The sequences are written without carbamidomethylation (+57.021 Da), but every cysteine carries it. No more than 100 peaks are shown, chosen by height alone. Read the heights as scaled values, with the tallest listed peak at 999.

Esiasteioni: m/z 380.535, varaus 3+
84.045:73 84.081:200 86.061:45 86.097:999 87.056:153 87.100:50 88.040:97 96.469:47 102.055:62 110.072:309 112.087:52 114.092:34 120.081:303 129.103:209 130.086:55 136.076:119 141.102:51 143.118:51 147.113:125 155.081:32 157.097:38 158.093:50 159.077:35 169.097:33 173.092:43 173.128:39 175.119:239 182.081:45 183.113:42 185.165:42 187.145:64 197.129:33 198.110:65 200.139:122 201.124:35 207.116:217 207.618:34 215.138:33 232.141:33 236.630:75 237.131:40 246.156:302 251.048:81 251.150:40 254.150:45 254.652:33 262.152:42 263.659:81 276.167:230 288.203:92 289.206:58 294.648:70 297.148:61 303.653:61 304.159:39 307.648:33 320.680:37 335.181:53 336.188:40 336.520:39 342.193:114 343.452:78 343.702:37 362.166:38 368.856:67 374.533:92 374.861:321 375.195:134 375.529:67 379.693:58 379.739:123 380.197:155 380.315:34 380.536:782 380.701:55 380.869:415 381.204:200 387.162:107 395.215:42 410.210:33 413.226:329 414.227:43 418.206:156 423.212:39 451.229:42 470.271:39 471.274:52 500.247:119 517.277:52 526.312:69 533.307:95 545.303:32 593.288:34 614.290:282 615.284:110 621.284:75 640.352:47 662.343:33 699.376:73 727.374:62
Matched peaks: y1+ (175.119) | y2+ (276.167) | y3+ (413.226) | y3++ (207.116) | y4+ (526.312) | y4++ (263.659) | y5+ (640.352) | y5++ (320.680) | y8+++ (342.193) | b3+ (387.162) | b4+ (500.247) | b5+ (614.290) | b5++ (307.648) | b6+ (727.374) | y1-NH3+ (158.093) | y3-H2O+ (395.215) | y3-H2O++ (198.110) | a1+ (88.040) | a6+ (699.376) | prec-H2O+++ (374.533) | prec-NH3+++ (374.861) | prec+++ (380.536) | internal LH (251.150) | imm(L/I) (86.097) | imm(N) (87.056) | imm(H) (110.072) | imm(R-NH3) (112.087) | imm(L/I) isotope (87.100) | y3++ isotope (207.618) | prec-NH3+++ isotope (375.195) | prec-NH3+++ 2nd isotope (375.529) | prec+++ isotope (380.869) | prec+++ 2nd isotope (381.204) | y3+ isotope (414.227)
Putative IDs:
  DRDINLHTR [0.99]
Molecular formula: C46H78N18O16
Protein: Pyridine nucleotide-disulfide oxidoreductase (WBGene00105576, A0A2A6CCN2)
Taxon: Pristionchus pacificus

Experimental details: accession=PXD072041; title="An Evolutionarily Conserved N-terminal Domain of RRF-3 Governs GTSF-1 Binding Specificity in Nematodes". Species in the dataset: Caenorhabditis briggsae and Pristionchus pacificus. Digestion protease: trypsin. Fragmentation was carried out by HCD, with Q Exactive Plus as the instrument.